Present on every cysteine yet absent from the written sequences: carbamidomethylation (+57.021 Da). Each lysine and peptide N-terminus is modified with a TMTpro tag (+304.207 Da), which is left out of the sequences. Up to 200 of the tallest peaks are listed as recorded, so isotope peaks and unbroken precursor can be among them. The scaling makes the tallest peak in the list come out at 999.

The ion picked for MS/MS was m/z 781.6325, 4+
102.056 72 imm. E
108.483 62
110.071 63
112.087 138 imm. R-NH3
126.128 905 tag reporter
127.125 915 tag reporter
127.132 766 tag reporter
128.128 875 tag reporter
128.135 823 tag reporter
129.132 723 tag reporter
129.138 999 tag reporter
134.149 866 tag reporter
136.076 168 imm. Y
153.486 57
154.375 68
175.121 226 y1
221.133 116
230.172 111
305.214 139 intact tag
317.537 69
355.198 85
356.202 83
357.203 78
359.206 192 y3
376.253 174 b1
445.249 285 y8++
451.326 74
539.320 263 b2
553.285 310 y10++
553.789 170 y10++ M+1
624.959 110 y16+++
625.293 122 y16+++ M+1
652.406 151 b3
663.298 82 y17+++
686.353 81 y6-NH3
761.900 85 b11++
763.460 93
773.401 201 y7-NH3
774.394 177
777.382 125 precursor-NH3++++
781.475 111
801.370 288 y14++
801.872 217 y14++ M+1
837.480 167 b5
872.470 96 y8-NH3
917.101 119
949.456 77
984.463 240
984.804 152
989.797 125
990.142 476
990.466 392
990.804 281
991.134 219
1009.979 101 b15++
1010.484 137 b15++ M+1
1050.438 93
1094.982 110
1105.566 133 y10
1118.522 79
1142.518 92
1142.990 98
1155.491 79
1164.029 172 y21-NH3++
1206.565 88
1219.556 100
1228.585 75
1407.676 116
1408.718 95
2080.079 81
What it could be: {"AYLQGVAEDRDYMSDSEVSSTRPSR": 0.90}
Modified residues: only the fixed ones
Calculated mass: 3122.4899 Da
Precursor error: +3.5 ppm
Matched intensity: 72%
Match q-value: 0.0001
Organism: Mus musculus

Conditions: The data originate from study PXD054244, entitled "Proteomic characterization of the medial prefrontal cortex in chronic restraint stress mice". The sample was prepared from Mus musculus. The proteins were cleaved with trypsin. Acquisition was done on Orbitrap Fusion Lumos.